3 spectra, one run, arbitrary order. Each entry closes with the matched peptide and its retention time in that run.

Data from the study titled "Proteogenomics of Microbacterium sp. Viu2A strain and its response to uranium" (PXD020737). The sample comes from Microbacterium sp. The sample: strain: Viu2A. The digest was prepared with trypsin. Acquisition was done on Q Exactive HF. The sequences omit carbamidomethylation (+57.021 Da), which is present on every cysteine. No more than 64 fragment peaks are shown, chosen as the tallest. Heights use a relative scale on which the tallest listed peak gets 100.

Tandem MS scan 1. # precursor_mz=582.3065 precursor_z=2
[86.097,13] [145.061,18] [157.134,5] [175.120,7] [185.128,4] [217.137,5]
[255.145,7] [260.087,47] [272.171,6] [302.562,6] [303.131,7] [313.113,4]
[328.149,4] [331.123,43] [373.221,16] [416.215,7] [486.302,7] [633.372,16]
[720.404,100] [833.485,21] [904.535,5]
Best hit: SGDAISFITPR, probability 0.99
Peak labels:
mz,ion
175.120,y1
272.171,y2
373.221,y3
486.302,y4
633.372,y5
720.404,y6
833.485,y7
904.535,y8
145.061,b2
260.087,b3
331.123,b4
255.145,y2-17
313.113,b4-18
303.131,a4
157.134,AI-28 internal
185.128,AI internal
86.097,imm(L/I)
Recorded at 72.7 min

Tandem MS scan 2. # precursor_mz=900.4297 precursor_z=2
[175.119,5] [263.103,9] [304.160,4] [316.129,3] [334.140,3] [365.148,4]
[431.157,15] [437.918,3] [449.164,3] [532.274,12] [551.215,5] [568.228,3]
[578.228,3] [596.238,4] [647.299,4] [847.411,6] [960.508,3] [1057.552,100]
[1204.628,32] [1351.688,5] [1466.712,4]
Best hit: EGFDFFPLTVDVEER, probability 0.99
Peak labels:
mz,ion
175.119,y1
304.160,y2
532.274,y4
647.299,y5
847.411,y7
960.508,y8
1057.552,y9
1204.628,y10
1351.688,y11
1466.712,y12
334.140,b3
449.164,b4
596.238,b5
316.129,b3-18
431.157,b4-18
578.228,b5-18
263.103,FD internal
Recorded at 128.9 min

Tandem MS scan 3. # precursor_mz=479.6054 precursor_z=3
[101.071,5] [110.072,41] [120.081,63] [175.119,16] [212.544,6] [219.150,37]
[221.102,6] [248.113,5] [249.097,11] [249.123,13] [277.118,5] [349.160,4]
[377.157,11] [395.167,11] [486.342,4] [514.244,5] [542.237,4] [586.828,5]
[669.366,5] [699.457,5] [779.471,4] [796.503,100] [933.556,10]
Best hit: VFEQHPNVVVLR, probability 0.99
Peak labels:
mz,ion
175.119,y1
486.342,y4
699.457,y6
796.503,y7
933.556,y8
669.366,y11^2
779.471,y7-17
586.828,y10-18^2
219.150,a2
249.123,FE-28 internal
277.118,FE internal
349.160,HPN internal
377.157,EQH-18 internal
395.167,EQH internal
542.237,FEQH internal
101.071,imm(Q)
110.072,imm(H)
120.081,imm(F)
Recorded at 55.0 min